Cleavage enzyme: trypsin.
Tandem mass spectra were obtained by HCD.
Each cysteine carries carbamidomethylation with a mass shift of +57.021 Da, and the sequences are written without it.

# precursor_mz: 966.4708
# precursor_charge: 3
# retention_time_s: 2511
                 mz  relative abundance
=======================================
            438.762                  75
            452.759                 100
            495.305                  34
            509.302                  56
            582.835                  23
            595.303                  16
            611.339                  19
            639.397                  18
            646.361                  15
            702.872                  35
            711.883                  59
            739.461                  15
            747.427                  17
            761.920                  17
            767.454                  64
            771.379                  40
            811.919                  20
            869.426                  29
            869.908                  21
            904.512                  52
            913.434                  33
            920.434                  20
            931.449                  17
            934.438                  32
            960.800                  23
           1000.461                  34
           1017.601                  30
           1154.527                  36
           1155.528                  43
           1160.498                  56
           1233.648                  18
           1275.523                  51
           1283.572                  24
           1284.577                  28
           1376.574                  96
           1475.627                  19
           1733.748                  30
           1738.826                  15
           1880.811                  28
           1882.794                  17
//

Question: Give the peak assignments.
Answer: {"595.303": "y4", "913.434": "y7", "1000.461": "y8", "1160.498": "y9", "1275.523": "y10", "1376.574": "y11", "1475.627": "y12", "1733.748": "y15", "1880.811": "y16", "639.397": "b5", "767.454": "b6", "904.512": "b7", "452.759": "b7^2", "1017.601": "b8", "509.302": "b8^2", "582.835": "b9^2", "711.883": "b12^2", "702.872": "b12-18^2", "739.461": "a6", "960.800": "prec-17^3"}

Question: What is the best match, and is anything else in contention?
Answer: {"ILRQQQHLFGSNVTDCSGNFCLFR": "99%"}

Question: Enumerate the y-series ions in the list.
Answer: y4, y7, y8, y9, y10, y11, y12, y15 and y16.

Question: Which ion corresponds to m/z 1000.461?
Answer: For m/z 1000.461, the assignment is y8: the last 8 residues (SGNFCLFR), charge 1+.